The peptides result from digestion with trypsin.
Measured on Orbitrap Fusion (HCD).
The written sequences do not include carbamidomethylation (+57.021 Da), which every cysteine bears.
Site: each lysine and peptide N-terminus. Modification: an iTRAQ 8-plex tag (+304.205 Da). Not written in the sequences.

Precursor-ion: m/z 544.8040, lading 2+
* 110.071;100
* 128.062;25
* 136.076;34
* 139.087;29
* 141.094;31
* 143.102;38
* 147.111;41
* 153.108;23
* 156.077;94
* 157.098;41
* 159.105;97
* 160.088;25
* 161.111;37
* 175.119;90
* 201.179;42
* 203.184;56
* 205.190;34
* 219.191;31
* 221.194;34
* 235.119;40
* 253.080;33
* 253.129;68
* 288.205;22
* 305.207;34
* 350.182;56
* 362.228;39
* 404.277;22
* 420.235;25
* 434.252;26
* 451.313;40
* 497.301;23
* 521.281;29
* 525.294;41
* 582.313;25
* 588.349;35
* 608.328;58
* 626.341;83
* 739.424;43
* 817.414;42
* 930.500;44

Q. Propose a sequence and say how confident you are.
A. GYTLPPH
ID confidence: almost certain, 99%

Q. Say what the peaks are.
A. 110.071 Imm-H, 136.076 Imm-Y, 156.077 y1, 235.119 y2-H2O, 253.129 y2, 350.182 y3, 362.228 b1, 497.301 a2, 525.294 b2, 608.328 b3-H2O, 626.341 b3, 739.424 b4

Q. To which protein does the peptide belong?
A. Creatine kinase M-type (CKM, Q5XLD3), residues 139 to 145.

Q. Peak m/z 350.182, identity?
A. Assignment for m/z 350.182: y3, i.e. the last 3 residues (PPH), charge 1+.

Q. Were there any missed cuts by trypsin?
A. No site was missed.